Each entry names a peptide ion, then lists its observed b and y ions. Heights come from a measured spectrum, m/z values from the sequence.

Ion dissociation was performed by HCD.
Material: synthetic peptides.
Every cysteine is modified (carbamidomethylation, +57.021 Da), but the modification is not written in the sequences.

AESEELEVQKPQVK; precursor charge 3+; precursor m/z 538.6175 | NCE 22
201.087   22 = b2+
288.119   2 = b3+
471.293   2 = y4+
478.282   2 = y8++
534.824   4 = y9++
599.346   8 = y10++
663.867   8 = y11++
707.383   100 = y12++
771.904   5 = y13++

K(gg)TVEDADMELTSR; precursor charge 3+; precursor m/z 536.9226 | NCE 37
175.119   22 = y1+
182.103   1 = y3++
262.151   18 = y2+
344.193   9 = b2+
363.199   60 = y3+
437.201   1 = b7++
443.261   17 = b3+
476.283   100 = y4+
572.304   10 = b4+
605.325   76 = y5+
687.331   18 = b5+
736.366   26 = y6+
758.368   9 = b6+
851.393   9 = y7+
873.395   26 = b7+
922.430   1 = y8+
1004.435   3 = b8+
1133.478   1 = b9+

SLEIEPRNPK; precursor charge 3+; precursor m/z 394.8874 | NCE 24
201.123   11 = b2+
244.166   2 = y2+
306.185   13 = y5++
330.166   2 = b3+
370.706   4 = y6++
427.248   17 = y7++
491.769   100 = y8++
548.311   10 = y9++
611.362   12 = y5+
740.405   5 = y6+

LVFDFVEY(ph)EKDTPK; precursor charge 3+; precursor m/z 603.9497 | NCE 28
147.113   8 = y1+
213.160   33 = b2+
244.166   10 = y2+
345.213   4 = y3+
545.229   8 = y8++
594.763   20 = y9++
668.297   22 = y10++
725.811   21 = y11++
799.345   100 = y12++
848.879   11 = y13++
960.407   13 = y7+
1089.450   29 = y8+
1188.518   16 = y9+
1335.587   4 = y10+

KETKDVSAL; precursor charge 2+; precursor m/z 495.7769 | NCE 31
132.102   100 = y1+
203.139   69 = y2+
258.145   13 = b2+
290.171   14 = y3+
301.661   8 = b5++
351.195   11 = b6++
359.193   19 = b3+
394.711   11 = b7++
430.230   34 = b8++
602.314   48 = b5+
632.361   13 = y6+
701.383   35 = b6+
733.409   46 = y7+
788.415   39 = b7+
859.452   59 = b8+
862.452   42 = y8+